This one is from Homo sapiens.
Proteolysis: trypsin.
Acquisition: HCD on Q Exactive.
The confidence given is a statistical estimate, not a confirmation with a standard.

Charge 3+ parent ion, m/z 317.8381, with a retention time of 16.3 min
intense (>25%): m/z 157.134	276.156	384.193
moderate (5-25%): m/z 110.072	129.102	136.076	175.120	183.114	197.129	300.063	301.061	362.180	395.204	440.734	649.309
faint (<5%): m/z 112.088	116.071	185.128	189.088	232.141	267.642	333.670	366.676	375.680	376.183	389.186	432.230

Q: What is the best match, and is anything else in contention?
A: AITDRYGR
Confidence in the match: very strong, 99%

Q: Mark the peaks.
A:
112.088 → imm. R-NH3
136.076 → imm. Y
157.134 → a2
175.120 → y1
185.128 → b2
232.141 → y2
267.642 → y4-NH3++
276.156 → y4++
333.670 → y5++
375.680 → y6-NH3++
384.193 → y6++
395.204 → y3
440.734 → y7++
649.309 → y5-NH3